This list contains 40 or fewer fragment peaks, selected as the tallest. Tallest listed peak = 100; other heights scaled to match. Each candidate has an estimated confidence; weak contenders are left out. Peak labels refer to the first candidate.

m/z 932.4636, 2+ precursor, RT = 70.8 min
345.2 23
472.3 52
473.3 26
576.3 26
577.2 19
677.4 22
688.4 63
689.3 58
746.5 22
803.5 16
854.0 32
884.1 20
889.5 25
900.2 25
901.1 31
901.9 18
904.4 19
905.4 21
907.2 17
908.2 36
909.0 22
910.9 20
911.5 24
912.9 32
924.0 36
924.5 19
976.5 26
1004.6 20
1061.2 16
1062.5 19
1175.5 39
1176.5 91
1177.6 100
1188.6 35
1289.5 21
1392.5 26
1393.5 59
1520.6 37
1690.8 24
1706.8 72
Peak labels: 472.3 (y4), 688.4 (y6), 803.5 (y7), 1175.5 (y10), 345.2 (b1), 576.3 (b3), 746.5 (b5), 1176.5 (b8), 1392.5 (b10), 904.4 (a6)
Match: (+229.16)-DAC(+57.02)IGWEDTDALLR
Certainty: 0.99
Not ruled out: none in contention
Modified residues: a TMT 6/10/11-plex tag on the N-terminus and carbamidomethylation on C3
Precursor error: +4.9 ppm
Share of listed intensity explained: 29%
Backbone bonds with an ion: 7 of 13
Species: Escherichia coli
Measured neutral mass: 1862.913 Da
Peptide ends: one end was not made by the enzyme

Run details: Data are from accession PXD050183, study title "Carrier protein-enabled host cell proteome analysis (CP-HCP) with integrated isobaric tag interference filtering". Sample species: Escherichia coli. Recorded for this sample: strain: DH5-alpha; material: cell lysate digest; medium: LB broth. Cleavage enzyme: trypsin. The spectra come from Orbitrap Fusion, and fragmentation was by CID. MS2 resolution: low (0.5 m/z tolerance).